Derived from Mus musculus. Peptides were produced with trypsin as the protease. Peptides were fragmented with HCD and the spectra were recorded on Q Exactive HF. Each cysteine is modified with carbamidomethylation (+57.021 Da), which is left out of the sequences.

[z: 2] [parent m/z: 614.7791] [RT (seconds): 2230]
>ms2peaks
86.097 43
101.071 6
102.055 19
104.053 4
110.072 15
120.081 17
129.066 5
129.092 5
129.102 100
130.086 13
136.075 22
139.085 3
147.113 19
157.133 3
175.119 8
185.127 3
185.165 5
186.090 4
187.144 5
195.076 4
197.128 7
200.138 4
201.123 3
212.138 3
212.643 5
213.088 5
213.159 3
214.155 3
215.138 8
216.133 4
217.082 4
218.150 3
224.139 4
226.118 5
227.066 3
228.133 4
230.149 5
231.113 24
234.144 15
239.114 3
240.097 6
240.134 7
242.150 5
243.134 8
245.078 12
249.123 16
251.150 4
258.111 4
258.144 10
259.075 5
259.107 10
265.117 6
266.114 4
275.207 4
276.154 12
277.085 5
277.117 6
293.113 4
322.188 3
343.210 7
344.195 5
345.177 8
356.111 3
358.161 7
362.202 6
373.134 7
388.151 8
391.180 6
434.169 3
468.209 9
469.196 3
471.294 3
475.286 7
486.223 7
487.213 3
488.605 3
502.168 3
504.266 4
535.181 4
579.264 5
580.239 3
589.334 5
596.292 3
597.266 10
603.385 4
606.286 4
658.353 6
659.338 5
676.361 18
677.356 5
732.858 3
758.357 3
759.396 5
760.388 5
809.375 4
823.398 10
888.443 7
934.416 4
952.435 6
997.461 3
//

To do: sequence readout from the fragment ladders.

The precursor sits at m/z 614.7791 with charge 2+, so the neutral mass is 1227.544 Da.

y series from the C-terminal end, starting value H2O + H+ (19.018):
y1 147.113: +128.095 = K
y2 234.144: +87.031 = S
y3 362.202: +128.058 = Q
y4 475.286: +113.084 = L/I
y5 589.334: +114.048 = N
y6 676.361: +87.027 = S
y7 823.398: +147.037 = M(+15.99)
y8 952.435: +129.037 = E
Between the last y ion and the whole peptide (MH+): 276.12 = a gap consistent with E + F

Sequence with mass gaps: [gap 276.12]EM(ox)SNLQSK. Mass does not tell L from I, so L stands for either.

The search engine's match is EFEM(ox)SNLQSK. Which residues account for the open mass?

276.12 = EF (calculated 276.111)
Total: 1227.544 Da calculated, 1227.544 Da from the precursor.

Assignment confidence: confident
Explained peaks: y1 147.113, y2 234.144, y3 362.202, y4 475.286, y5 589.334, y6 676.361, y7 823.398, y8 952.435, b2 277.117, y1-H2O 129.102, y1-NH3 130.086, y2-H2O 216.133, y3-H2O 344.195, y3-NH3 345.177, y6-H2O 658.353, y6-NH3 659.338, y7-CH4SO 759.396, y8-CH4SO 888.443, y8-NH3++ 468.209, b2-H2O 259.107, b3-H2O 388.151, b4-H2O 535.181, a1 102.055, a2 249.123, Imm-L/I 86.097, Imm-Q 101.071, Imm-M 104.053, Imm-F 120.081